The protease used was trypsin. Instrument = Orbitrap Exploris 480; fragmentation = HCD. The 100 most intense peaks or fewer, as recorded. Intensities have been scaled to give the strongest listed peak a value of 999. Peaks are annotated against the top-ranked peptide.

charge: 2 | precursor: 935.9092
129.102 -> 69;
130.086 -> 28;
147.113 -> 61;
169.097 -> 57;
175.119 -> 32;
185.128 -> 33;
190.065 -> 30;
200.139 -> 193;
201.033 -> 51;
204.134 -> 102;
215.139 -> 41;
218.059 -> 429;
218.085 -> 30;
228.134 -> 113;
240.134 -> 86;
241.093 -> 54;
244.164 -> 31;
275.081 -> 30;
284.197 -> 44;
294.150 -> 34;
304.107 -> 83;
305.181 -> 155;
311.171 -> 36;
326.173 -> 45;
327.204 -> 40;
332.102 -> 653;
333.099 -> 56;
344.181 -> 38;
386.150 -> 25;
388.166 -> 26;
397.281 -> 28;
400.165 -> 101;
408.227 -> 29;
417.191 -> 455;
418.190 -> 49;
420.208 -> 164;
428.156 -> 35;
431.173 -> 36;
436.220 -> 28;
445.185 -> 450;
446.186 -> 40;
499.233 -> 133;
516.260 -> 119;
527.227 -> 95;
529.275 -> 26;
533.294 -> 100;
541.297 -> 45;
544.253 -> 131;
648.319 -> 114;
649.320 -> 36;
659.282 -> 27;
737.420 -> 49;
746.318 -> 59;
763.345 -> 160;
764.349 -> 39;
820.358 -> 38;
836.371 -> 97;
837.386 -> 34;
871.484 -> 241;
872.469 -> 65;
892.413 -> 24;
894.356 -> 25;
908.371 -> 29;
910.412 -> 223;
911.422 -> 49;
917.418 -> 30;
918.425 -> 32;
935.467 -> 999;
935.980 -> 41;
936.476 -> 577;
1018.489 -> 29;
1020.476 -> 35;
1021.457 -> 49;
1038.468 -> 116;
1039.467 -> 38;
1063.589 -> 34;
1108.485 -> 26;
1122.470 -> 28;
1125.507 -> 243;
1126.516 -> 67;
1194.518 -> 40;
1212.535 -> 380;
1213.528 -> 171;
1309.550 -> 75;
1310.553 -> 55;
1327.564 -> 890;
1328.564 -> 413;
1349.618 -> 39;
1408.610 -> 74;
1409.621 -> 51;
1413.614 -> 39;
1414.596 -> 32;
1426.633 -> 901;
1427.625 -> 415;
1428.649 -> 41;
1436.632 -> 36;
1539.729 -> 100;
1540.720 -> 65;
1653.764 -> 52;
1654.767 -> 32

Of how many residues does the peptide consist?
Residue count: 17.

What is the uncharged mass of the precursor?
Neutral mass = 2 × (m/z − 1.00728) = 1869.804 Da.

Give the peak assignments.
147.113 y1 +K
204.134 y2 +G
305.181 y3 +T
420.208 y4 +D
533.294 y5 +L
648.319 y6 +D
763.345 y7 +D
910.412 y8 +F
1038.468 y9 +Q
1125.507 y10 +S
1212.535 y11 +S
1327.564 y12 +D
1426.633 y13 +V
1539.729 y14 +I
1653.764 y15 +N
218.059 b2 +GC[Carbamidomethyl]
332.102 b3 +N
445.185 b4 +I
544.253 b5 +V
659.282 b6 +D
746.318 b7 +S
129.102 y1-H2O
130.086 y1-NH3
516.260 y5-NH3
1194.518 y11-H2O
1309.550 y12-H2O
1408.610 y13-H2O
428.156 b4-NH3
527.227 b5-NH3
190.065 a2
304.107 a3
417.191 a4
200.139 NI-CO internal
228.134 NI internal
275.081 C[Carbamidomethyl]N internal
327.204 NIV internal
388.166 C[Carbamidomethyl]NI internal
418.190 a4 M+1
446.186 b4 M+1
649.320 y6 M+1
764.349 y7 M+1
911.422 y8 M+1
1039.467 y9 M+1
1126.516 y10 M+1
1213.528 y11 M+1
1310.553 y12-H2O M+1
1328.564 y12 M+1
1409.621 y13-H2O M+1
1427.625 y13 M+1
1540.720 y14 M+1
1654.767 y15 M+1

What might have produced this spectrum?
GC[Carbamidomethyl]NIVDSSQFDDLDTGK (0.99)

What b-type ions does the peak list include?
b2, b3, b4, b5, b6 and b7.

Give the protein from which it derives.
Formyltetrahydrofolate deformylase (purU, Q1MMT0, Rhizobium johnstonii), residues 28 to 44 (not unique: other genes encoding it, 1).